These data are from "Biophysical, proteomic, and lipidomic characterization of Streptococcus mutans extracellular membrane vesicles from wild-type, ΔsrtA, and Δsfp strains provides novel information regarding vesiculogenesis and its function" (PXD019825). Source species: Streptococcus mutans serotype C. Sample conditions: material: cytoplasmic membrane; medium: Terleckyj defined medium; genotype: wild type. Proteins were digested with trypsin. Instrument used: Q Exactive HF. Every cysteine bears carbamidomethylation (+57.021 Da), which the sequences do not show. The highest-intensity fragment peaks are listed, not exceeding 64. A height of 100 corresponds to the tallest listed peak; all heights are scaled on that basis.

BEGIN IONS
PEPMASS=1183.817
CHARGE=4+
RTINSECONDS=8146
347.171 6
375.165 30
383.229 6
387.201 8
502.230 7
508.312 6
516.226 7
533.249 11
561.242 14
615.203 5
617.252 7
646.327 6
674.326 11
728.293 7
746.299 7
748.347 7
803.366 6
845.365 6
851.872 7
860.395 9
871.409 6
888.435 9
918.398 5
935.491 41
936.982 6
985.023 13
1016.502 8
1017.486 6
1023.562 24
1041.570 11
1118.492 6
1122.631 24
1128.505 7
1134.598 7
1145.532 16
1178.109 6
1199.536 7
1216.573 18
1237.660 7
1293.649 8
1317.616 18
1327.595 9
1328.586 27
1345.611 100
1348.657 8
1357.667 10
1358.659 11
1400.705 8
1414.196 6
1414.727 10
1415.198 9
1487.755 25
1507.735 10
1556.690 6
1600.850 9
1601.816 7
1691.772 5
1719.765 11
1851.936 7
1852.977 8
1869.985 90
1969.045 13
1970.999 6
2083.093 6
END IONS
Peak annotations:
508.31  y4
1023.56  y8
1122.63  y9
1237.66  y10
1400.71  y11
1487.76  y12
1600.85  y13
1869.99  y16
935.49  y16^2
1969.05  y17
985.02  y17^2
1041.57  y18^2
1134.60  y19^2
1178.11  y20^2
1357.67  y23^2
1414.20  y24^2
646.33  b5
888.44  b7
1016.50  b8
1145.53  b9
1216.57  b10
1345.61  b11
1556.69  b13
1719.77  b14
860.40  b14^2
1851.94  y16-H2O
1852.98  y16-NH3
1348.66  y23-H2O^2
871.41  b7-NH3
1128.51  b9-NH3
1199.54  b10-NH3
1327.60  b11-H2O
1328.59  b11-NH3
851.87  b14-NH3^2
1317.62  a11
1691.77  a14
375.17  int. PNY
383.23  int. PTAI
387.20  int. SWL
502.23  int. DSWL
533.25  int. FRDN
561.24  int. PNYW
674.33  int. PNYWI
803.37  int. PNYWIE
Top candidate: QVFRDNQQEAEPNYWIEDDSWLVPTAISYDVPFRDFTLK [99%]
Calculated monoisotopic mass: 4731.2558 Da | Bond coverage: 22 of 38 | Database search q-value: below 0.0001 | Observed mass: 4731.239 Da